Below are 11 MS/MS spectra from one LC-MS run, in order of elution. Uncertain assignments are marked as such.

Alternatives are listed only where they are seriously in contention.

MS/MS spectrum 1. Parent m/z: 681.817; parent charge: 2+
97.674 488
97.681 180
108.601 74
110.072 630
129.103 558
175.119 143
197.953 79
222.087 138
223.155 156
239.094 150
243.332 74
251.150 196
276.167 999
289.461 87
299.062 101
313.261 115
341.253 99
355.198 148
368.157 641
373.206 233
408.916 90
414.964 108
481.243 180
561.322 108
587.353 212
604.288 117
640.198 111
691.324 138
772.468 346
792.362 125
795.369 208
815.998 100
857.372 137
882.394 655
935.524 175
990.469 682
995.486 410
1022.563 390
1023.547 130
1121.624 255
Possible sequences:
1. TEHLSSSMVDTR (0.90)
Molecular formula: C54H91N17O22S | Calculated monoisotopic mass: 1361.6245 Da | Bonds covered: 5 of 11
Matched peaks: 276.167 -> y2+ | 882.394 -> y8+ | 368.157 -> b3+ | 110.072 -> H immonium | 995.486 -> y9+ | 795.369 -> y7+ | 481.243 -> b4+ | 175.119 -> y1+
Apparently also in the isolation window: KLVSYGKPLTTR, charge 2, m/z 681.91; its peaks: 341.253 -> b3+ | 587.353 -> y5+ | 772.468 -> y7+ | 1022.563 -> y9+

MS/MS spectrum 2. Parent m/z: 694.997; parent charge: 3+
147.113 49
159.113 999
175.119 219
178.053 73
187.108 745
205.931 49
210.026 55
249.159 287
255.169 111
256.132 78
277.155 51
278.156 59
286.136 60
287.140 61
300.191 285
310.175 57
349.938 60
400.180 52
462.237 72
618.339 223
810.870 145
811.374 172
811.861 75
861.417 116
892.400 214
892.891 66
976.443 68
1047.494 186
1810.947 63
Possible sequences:
1. SVLYGGDESKADQDSPMKR (0.90)
Molecular formula: C86H139N25O33S | Calculated monoisotopic mass: 2081.9688 Da | Bonds covered: 8 of 18
Matched peaks: 159.113 -> a2+ | 187.108 -> b2+ | 249.159 -> int LY-CO | 300.191 -> b3+ | 618.339 -> y5+ | 175.119 -> y1+ | 892.400 -> y16++ | 1047.494 -> y9+ | 811.374 -> y15++ M+1 | 810.870 -> y15++ | 861.417 -> y7+ | 976.443 -> y8+ | 277.155 -> int LY

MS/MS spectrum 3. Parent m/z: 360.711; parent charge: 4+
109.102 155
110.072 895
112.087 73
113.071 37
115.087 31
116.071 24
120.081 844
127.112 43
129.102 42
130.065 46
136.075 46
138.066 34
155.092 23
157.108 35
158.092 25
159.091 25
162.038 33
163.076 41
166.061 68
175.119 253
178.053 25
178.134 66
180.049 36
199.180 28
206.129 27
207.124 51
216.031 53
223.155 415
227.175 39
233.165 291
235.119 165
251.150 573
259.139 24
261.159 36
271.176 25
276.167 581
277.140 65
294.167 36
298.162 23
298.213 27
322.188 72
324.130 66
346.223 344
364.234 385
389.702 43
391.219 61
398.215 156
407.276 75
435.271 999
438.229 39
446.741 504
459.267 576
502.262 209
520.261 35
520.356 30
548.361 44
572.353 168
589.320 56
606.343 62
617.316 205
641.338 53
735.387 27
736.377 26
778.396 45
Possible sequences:
1. HLLAIPHRPETR (0.99)
Molecular formula: C64H106N22O16 | Calculated monoisotopic mass: 1438.8157 Da | Bonds covered: 8 of 11
Matched peaks: 435.271 -> b4+ | 110.072 -> H immonium | 276.167 -> y2+ | 251.150 -> b2+ | 446.741 -> y7++ | 223.155 -> a2+ | 364.234 -> b3+ | 346.223 -> b3-H2O+ | 175.119 -> y1+ | 502.262 -> y4+ | 617.316 -> int PHRPE | 235.119 -> int PH | 398.215 -> y6++ | 407.276 -> a4+ | 112.087 -> R-NH3 immonium | 391.219 -> int PHR | 641.338 -> y5-NH3+ | 207.124 -> int PH-CO | 778.396 -> y6-NH3+ | 548.361 -> b5+ | 389.702 -> y6-NH3++ | 438.229 -> y7-NH3++ | 227.175 -> int LL | 294.167 -> int HR | 157.108 -> y1-H2O+ | 520.261 -> int HRPE | 199.180 -> int LL-CO | 298.213 -> int LLA | 158.092 -> y1-NH3+ | 259.139 -> y2-NH3+ | 298.162 -> y7+++

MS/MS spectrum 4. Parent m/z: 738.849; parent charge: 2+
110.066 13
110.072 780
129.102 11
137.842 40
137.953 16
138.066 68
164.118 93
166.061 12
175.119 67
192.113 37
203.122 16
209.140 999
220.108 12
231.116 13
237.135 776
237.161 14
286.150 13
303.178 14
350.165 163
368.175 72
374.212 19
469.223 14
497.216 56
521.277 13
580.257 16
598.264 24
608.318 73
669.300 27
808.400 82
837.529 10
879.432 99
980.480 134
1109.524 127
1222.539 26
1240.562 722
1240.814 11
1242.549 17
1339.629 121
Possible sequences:
1. HVMETAAESFAQR (0.99)
Molecular formula: C62H97N19O21S | Calculated monoisotopic mass: 1475.6827 Da | Bonds covered: 11 of 12
Matched peaks: 209.140 -> a2+ | 110.072 -> H immonium | 237.135 -> b2+ | 1240.562 -> y11+ | 350.165 -> b3-H2O+ | 980.480 -> y9+ | 1109.524 -> y10+ | 1339.629 -> y12+ | 879.432 -> y8+ | 808.400 -> y7+ | 608.318 -> y5+ | 368.175 -> b3+ | 175.119 -> y1+ | 497.216 -> b4+ | 669.300 -> b6+ | 1222.539 -> y11-H2O+ | 598.264 -> b5+ | 374.212 -> y3+ | 203.122 -> int VM-CO | 580.257 -> b5-H2O+ | 303.178 -> y2+ | 469.223 -> a4+ | 521.277 -> y4+ | 231.116 -> int VM | 286.150 -> y2-NH3+

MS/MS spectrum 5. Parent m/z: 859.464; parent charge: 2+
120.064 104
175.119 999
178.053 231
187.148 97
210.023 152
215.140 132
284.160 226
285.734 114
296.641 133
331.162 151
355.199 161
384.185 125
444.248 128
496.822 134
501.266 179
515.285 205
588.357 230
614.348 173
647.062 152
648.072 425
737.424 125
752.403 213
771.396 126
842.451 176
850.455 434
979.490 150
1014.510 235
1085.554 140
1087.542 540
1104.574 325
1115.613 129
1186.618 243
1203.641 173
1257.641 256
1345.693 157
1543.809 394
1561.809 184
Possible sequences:
1. LTSAAAVSSAAAESAVRR (0.90)
Molecular formula: C70H124N24O26 | Calculated monoisotopic mass: 1716.9119 Da | Bonds covered: 7 of 17
Matched peaks: 175.119 -> y1+ | 1087.542 -> y11-NH3+ | 850.455 -> parent-H2O++ | 1543.809 -> b17+ | 1104.574 -> y11+ | 1257.641 -> y13-NH3+ | 1186.618 -> y12-NH3+ | 588.357 -> y5+ | 284.160 -> b3-H2O+ | 752.403 -> y16++ | 515.285 -> b6+ | 842.451 -> y8-NH3+ | 1203.641 -> y12+ | 614.348 -> b7+ | 355.199 -> b4-H2O+ | 1345.693 -> y14+ | 331.162 -> int TSAA | 215.140 -> b2+ | 444.248 -> b5+ | 771.396 -> y7-NH3+ | 187.148 -> a2+

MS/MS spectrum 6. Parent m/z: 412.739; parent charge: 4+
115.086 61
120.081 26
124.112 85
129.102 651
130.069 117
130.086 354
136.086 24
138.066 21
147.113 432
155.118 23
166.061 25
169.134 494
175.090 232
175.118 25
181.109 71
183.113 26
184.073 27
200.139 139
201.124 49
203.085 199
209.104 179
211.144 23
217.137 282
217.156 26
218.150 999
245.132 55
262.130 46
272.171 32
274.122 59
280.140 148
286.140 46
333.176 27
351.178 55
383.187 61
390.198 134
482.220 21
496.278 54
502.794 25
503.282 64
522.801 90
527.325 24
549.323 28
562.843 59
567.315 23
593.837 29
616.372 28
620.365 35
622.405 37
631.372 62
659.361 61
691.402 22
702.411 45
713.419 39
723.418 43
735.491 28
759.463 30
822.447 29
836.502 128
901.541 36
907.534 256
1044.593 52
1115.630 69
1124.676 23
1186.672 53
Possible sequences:
1. IMAAHALRAPLLGDAK (0.99)
Molecular formula: C73H126N22O19S | Calculated monoisotopic mass: 1646.9290 Da | Bonds covered: 11 of 15
Matched peaks: 218.150 -> y2+ | 129.102 -> y1-H2O+ | 147.113 -> y1+ | 130.086 -> y1-NH3+ | 217.137 -> a2+ | 280.140 -> int AAH | 200.139 -> y2-H2O+ | 390.198 -> y4+ | 503.282 -> y5+ | 631.372 -> y12++ | 274.122 -> int MAA | 562.843 -> y11++ | 245.132 -> b2+ | 351.178 -> int AAHA | 496.278 -> int PLLGD | 201.124 -> y2-NH3+ | 286.140 -> int LGD | 702.411 -> y14++ | 713.419 -> y7+ | 616.372 -> y6+ | 333.176 -> y3+ | 527.325 -> y10++ | 1124.676 -> y11+ | 567.315 -> int PLLGDA

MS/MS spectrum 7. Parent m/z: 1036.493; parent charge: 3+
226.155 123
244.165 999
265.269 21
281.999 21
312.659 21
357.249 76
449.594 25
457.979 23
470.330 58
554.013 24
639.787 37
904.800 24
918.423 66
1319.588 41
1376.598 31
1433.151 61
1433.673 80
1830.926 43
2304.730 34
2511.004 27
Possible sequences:
1. GGDRGFRGDGSTDNGHQVTSMYLNDLLPK (0.60)
2. something unlisted (0.40)
Matched peaks: 244.165 -> y2+ | 226.155 -> y2-H2O+ | 357.249 -> y3+ | 918.423 -> b9+ | 470.330 -> y4+ | 1319.588 -> b25++ | 639.787 -> b13++

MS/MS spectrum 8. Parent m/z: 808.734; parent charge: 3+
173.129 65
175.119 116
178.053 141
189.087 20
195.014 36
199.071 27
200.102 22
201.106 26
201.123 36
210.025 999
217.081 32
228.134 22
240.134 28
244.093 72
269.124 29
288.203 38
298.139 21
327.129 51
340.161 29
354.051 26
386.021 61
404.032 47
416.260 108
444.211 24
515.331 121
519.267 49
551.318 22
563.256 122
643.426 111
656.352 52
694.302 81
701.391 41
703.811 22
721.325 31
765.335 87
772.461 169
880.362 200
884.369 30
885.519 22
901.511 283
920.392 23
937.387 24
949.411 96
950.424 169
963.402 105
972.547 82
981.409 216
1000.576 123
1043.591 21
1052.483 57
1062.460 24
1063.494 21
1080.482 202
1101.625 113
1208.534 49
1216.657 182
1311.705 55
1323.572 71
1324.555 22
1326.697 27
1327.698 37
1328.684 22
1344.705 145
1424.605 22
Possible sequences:
1. RGYADMADTVQDTVEEKVQLR (0.99)
Molecular formula: C101H166N30O37S | Calculated monoisotopic mass: 2423.1751 Da | Bonds covered: 16 of 20
Matched peaks: 901.511 -> y7+ | 981.409 -> b9+ | 1080.482 -> b10+ | 880.362 -> b8+ | 1216.657 -> y10+ | 772.461 -> y6+ | 1344.705 -> y11+ | 1000.576 -> y8+ | 563.256 -> b5+ | 515.331 -> y4+ | 175.119 -> y1+ | 1101.625 -> y9+ | 643.426 -> y5+ | 416.260 -> y3+ | 963.402 -> b9-H2O+ | 765.335 -> b7+ | 694.302 -> b6+ | 244.093 -> int QD | 1323.572 -> b12+ | 173.129 -> int TV-CO | 1052.483 -> a10+ | 1208.534 -> b11+ | 288.203 -> y2+ | 1327.698 -> y11-NH3+ | 201.123 -> int TV | 217.081 -> int DT | 1326.697 -> y11-H2O+ | 199.071 -> int DT-H2O | 1062.460 -> b10-H2O+ | 444.211 -> int DTVQ | 1424.605 -> b13+ | 703.811 -> b13-H2O++ | 551.318 -> y9++ | 228.134 -> int VQ | 189.087 -> int DT-CO

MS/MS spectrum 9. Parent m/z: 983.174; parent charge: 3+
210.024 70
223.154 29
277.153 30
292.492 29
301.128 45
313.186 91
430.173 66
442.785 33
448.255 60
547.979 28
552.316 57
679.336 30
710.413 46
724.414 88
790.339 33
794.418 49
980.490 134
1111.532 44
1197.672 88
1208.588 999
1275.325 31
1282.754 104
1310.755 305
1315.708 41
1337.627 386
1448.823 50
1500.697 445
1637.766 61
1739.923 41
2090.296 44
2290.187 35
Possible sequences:
1. YKGVPRPAITNLHYEPMWNQTLYR (0.90)
Molecular formula: C136H203N37O35S | Calculated monoisotopic mass: 2946.4963 Da | Bonds covered: 10 of 23
Matched peaks: 1208.588 -> y9+ | 1500.697 -> y11+ | 1337.627 -> y10+ | 1310.755 -> b12+ | 980.490 -> y7+ | 1282.754 -> a12+ | 724.414 -> b13++ | 1197.672 -> b11+ | 430.173 -> int HYE | 1637.766 -> y12+ | 448.255 -> b4+ | 552.316 -> y4+ | 794.418 -> y6+ | 301.128 -> int HY | 1111.532 -> y8+ | 1739.923 -> b15+ | 277.153 -> int LY

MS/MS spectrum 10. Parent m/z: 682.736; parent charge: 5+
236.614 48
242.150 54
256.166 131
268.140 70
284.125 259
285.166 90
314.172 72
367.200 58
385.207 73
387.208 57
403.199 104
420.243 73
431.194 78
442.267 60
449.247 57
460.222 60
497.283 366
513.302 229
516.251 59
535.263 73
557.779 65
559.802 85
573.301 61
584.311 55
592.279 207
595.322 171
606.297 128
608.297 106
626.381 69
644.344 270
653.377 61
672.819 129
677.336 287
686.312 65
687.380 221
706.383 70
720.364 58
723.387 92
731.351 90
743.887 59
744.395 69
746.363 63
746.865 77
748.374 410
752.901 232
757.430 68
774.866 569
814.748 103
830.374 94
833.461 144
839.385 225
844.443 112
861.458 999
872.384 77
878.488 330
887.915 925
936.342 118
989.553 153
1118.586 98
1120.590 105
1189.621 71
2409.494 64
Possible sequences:
1. QRYSAAALKEALAMMPEGFETC(+57.02)DVSRPPQR (0.98)
Molecular formula: C145H233N43O46S3 | Calculated monoisotopic mass: 3408.6377 Da | Bonds covered: 21 of 29
Matched peaks: 861.458 -> b8+ | 887.915 -> y15++ | 774.866 -> y13++ | 748.374 -> b7+ | 497.283 -> y4+ | 677.336 -> b6+ | 284.125 -> int PEG | 752.901 -> b14++ | 839.385 -> y14++ | 687.380 -> b13++ | 592.279 -> y15+++ | 595.322 -> b11++ | 989.553 -> b9+ | 833.461 -> a8+ | 256.166 -> int AAL | 672.819 -> y11++ | 606.297 -> b5+ | 844.443 -> b8-NH3+ | 608.297 -> y10++ | 1118.586 -> b10+ | 830.374 -> y14-H2O++ | 723.387 -> y6-NH3+ | 731.351 -> b7-NH3+ | 285.166 -> b2+ | 559.802 -> b10++ | 431.194 -> int PEGF | 746.865 -> y12++ M+1 | 420.243 -> y7++ | 385.207 -> int EALA | 535.263 -> b4+ | 314.172 -> int EAL | 1189.621 -> b11+ | 268.140 -> b2-NH3+ | 744.395 -> b14-NH3++ | 557.779 -> y9++ | 746.363 -> y12++ | 653.377 -> y5+ | 442.267 -> int ALKE | 743.887 -> b14-H2O++ | 387.208 -> int ALAM

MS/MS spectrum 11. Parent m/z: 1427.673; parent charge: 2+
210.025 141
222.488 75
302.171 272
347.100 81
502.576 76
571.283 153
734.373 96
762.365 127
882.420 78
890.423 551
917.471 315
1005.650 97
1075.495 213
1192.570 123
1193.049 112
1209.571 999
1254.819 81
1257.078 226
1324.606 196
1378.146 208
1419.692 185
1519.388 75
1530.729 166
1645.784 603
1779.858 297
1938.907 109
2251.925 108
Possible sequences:
1. ILDESGFPTDARVEDYERWMAAPSV (0.90)
Molecular formula: C126H188N32O42S | Calculated monoisotopic mass: 2853.3280 Da | Bonds covered: 8 of 24
Matched peaks: 1209.571 -> y10+ | 1645.784 -> b15+ | 890.423 -> y15++ | 917.471 -> y8+ | 1779.858 -> y15+ | 302.171 -> y3+ | 1257.078 -> y22++ | 1075.495 -> b10+ | 1324.606 -> y11+ | 1530.729 -> b14+ | 762.365 -> b7+ | 1192.570 -> y21++ | 734.373 -> a7+

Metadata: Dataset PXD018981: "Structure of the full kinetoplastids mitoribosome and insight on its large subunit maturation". The study's record names Leishmania tarentolae and Trypanosoma cruzi cruzi. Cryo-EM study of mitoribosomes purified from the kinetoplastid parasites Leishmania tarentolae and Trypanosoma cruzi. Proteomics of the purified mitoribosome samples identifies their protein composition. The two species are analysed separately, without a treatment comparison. Digest: trypsin. MS instrument: Q Exactive | fragmentation: HCD.